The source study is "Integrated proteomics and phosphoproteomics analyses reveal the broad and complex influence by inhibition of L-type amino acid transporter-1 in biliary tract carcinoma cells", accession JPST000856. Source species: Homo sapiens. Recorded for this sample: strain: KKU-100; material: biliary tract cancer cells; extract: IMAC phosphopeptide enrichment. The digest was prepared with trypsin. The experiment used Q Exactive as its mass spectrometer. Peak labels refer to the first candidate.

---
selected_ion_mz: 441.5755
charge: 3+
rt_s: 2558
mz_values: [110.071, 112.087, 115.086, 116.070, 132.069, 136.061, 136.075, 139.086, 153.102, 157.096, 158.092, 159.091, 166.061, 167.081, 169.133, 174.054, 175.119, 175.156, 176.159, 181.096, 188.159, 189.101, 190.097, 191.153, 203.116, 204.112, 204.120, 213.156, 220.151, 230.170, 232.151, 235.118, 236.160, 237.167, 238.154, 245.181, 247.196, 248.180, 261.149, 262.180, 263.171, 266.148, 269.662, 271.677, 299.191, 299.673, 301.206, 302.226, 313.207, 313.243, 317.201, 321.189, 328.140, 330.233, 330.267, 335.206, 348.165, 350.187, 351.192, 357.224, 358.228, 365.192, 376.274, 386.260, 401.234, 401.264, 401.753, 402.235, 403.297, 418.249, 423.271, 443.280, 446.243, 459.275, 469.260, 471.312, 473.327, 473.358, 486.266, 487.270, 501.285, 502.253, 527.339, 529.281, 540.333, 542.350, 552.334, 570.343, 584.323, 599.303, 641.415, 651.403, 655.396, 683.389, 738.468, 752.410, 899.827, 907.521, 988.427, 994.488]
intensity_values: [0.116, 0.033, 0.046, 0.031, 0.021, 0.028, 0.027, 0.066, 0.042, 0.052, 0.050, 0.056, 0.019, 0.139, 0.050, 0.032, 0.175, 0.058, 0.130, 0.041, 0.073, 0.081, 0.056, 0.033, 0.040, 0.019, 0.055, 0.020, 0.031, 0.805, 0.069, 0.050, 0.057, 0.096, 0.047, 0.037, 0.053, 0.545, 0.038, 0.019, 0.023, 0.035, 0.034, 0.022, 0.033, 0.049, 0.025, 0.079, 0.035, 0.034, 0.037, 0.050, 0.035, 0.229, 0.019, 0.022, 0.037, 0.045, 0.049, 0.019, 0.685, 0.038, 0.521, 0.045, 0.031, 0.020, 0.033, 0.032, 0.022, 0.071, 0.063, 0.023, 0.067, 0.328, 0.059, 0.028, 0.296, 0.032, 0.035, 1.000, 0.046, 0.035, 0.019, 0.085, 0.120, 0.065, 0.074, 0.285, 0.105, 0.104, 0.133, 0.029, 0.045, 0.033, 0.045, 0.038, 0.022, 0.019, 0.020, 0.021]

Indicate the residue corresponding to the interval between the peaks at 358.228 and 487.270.
Difference 129.042, in line with glutamate (E) (residue mass 129.043).

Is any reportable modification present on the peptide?
Yes, namely a TMT 6/10/11-plex tag on the N-terminus, phosphorylation on S5 and a TMT 6/10/11-plex tag on K7.

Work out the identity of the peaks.
- 376.274: y1 +K(+229.16)
- 473.327: y2 +P
- 237.167: y2 2+
- 358.228: b1 +(+229.16)-Q
- 487.270: b2 +E
- 584.323: b3 +P
- 683.389: b4 +V
- 542.350: y3-H3PO4
- 271.677: y3-H3PO4 2+
- 641.415: y4-H3PO4
- 738.468: y5-H3PO4
- 469.260: b2-H2O
- 752.410: b5-H3PO4
- 330.233: a1
- 459.275: a2
- 655.396: a4
- 230.170: intact tag

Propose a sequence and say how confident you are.
(+229.16)-QEPVS(+79.97)PK(+229.16)
Match confidence: 99%

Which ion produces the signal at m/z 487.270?
Peak at m/z 487.270, assigned b2: the first 2 residues (QE), charge 1+.

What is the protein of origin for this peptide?
Nuclear receptor coactivator 2 (NCOA2, Q15596), residues 732 to 738.

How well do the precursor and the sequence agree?
The theoretical value, m/z 441.5756, yields a relative error of -0.1 ppm.